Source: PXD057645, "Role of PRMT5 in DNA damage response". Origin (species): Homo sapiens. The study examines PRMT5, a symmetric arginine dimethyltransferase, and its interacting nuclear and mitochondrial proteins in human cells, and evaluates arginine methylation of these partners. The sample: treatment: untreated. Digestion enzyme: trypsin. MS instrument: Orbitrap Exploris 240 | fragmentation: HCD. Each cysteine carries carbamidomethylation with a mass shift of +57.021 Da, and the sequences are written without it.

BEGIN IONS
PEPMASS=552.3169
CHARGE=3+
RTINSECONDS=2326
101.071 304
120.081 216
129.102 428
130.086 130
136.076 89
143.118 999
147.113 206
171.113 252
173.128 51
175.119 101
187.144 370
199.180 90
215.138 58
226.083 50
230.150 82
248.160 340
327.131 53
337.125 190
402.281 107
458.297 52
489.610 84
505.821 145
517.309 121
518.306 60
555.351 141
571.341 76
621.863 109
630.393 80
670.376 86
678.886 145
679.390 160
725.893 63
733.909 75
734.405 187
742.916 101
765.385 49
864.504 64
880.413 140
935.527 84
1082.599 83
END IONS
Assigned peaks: y1+ +K = 147.113, y2+ +T = 248.160, y4+ +PI = 458.297, y5+ +P = 555.351, y9++ = 505.821, y10++ +M = 571.341, y11++ +T = 621.863, y12++ +N = 678.886, y13++ +Q = 742.916, b2+ +GL = 171.113, y1-H2O+ = 129.102, y1-NH3+ = 130.086, y2-H2O+ = 230.150, y12-NH3++ = 670.376, y13-H2O++ = 733.909, y13-NH3++ = 734.405, a2+ = 143.118, internal-IT-CO = 187.144, internal-IT = 215.138, imm(Q) = 101.071, y12++ M+1 = 679.390
Match: GLQNTMSVRLPPITK (confidence 99%)
Formula: C72H127N21O21S; Monoisotopic mass: 1653.9236 Da; Precursor mass error: +3.2 ppm; Intensity explained: 71%; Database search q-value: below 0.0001; Protein: WD repeat-containing protein 36 (WDR36, Q8NI36); Species: Homo sapiens